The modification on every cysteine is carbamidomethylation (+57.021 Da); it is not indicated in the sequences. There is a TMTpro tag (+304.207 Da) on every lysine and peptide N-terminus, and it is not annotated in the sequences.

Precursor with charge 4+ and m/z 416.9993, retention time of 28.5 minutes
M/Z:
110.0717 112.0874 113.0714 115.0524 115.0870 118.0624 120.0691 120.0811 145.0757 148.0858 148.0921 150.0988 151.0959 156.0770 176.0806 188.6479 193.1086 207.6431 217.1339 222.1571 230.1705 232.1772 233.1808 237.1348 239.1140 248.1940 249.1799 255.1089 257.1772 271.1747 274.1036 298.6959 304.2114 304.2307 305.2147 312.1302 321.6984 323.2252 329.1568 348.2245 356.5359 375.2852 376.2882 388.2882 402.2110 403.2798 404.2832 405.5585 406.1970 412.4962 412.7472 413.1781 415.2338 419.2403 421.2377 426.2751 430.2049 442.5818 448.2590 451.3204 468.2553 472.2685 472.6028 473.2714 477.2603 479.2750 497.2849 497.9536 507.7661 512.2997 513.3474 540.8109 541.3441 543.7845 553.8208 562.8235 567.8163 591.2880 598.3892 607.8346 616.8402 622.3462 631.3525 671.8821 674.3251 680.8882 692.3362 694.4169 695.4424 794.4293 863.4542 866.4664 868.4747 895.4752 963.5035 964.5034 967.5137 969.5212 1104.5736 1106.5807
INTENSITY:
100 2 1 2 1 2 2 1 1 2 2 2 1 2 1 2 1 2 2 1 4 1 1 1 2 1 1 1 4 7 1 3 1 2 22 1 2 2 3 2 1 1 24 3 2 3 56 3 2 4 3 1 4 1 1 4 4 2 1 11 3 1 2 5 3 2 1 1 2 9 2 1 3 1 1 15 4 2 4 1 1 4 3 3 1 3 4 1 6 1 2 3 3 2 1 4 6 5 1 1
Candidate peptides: {"VHTGDRPFK": "firm"}
Calculated mass: 1663.9655 Da
Precursor error: +1.5 ppm
Explained intensity: 68%
Protein: Zinc finger protein 668 (ZNF668, Q96K58)
Residues: 329-337
Taxon: Homo sapiens
Neutral mass: 1663.968 Da
Stretches of unproven order: G4-D5
Annotation:
  451.3204 y1
  598.3892 y2
  695.4424 y3
  348.2245 y3^2
  426.2751 y4^2
  512.2997 y6^2
  562.8235 y7^2
  631.3525 y8^2
  421.2377 y8^3
  404.2832 b1
  541.3441 b2
  271.1747 b2^2
  321.6984 b3^2
  356.5359 b7^3
  607.8346 b8^2
  405.5585 b8^3
  553.8208 y7-H2O^2
  622.3462 y8-H2O^2
  477.2603 b6-NH3^2
  376.2882 a1
  513.3474 a2
  412.4962 prec-H2O^4
  412.7472 prec-NH3^4
  239.1140 int. HT
  274.1036 int. TGD
  329.1568 int. GDR
  430.2049 int. TGDR
  110.0717 immonium H
  112.0874 immonium R-NH3
  120.0811 immonium F
  305.2147 intact tag

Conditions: Host proteins cross-linked to influenza A haemagglutinin were knocked down by siRNA in A549 cells, and the effect on the host proteome and on haemagglutinin glycosylation after infection was measured. Full proteome and glycopeptide-enriched samples were TMT-labelled, pooled and pre-fractionated before LC-MS/MS; these runs are full-proteome fractions of one TMT set. Digestion of the proteins employed trypsin. These are HCD spectra.